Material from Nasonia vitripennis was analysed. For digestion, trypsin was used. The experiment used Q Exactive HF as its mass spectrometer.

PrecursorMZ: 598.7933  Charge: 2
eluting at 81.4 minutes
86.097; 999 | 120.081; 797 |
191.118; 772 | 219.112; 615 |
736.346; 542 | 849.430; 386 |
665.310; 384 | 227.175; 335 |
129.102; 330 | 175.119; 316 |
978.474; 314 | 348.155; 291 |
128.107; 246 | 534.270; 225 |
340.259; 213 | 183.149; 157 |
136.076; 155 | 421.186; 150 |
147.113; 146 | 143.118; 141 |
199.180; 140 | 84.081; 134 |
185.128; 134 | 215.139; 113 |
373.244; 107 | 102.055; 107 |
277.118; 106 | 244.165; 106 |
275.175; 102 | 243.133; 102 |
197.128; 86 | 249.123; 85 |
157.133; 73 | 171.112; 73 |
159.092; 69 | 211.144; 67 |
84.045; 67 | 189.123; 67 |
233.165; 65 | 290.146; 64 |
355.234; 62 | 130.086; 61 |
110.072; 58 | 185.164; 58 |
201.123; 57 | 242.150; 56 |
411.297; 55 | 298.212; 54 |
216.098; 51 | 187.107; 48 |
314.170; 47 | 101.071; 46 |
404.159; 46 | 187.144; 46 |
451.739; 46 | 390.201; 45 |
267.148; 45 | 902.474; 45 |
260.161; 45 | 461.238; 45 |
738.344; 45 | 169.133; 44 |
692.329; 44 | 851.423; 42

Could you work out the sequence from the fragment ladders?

The 2+ precursor at m/z 598.7933 corresponds to a neutral mass of 1195.572 Da.

y series, C-terminal residue first, counted from water plus a proton (19.018):
y1 175.119: +156.101 = R
y2 290.146: +115.027 = D
y3 421.186: +131.040 = M
y4 534.270: +113.084 = L/I
y5 665.310: +131.040 = M
y6 736.346: +71.036 = A
y7 849.430: +113.084 = L/I
y8 978.474: +129.044 = E
Delta (MH+ - last y): 218.11 = a gap (could be A + F, in either order)

The b-ion series, read from the N-terminus, with a start of 1.007 (one proton):
b2 219.112: +218.105 = a gap (could be A + F, in either order)
b3 348.155: +129.043 = E
b4 461.238: +113.083 = L/I

Together the steps give [218.105 Da]ELAMLMDR, with each open stretch written as its mass. L is written for L/I.

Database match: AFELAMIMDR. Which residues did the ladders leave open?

The gap of 218.105 is AF, calculated 218.106.
Calculated mass 1195.573 Da; observed 1195.572 Da.

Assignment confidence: confident
Ion assignments: 84.045 is imm E-H2O | 86.097 is imm L/I | 102.055 is imm E | 120.081 is imm F | 157.133 is LA-CO internal | 175.119 is y1 | 185.128 is LA internal | 191.118 is a2 | 215.139 is EL-CO internal | 219.112 is b2 | 243.133 is EL internal | 249.123 is FE-CO internal | 277.118 is FE internal | 290.146 is y2 | 314.170 is ELA internal | 348.155 is b3 | 390.201 is FEL internal | 404.159 is y3-NH3 | 421.186 is y3 | 461.238 is b4 | 534.270 is y4 | 665.310 is y5 | 736.346 is y6 | 849.430 is y7 | 978.474 is y8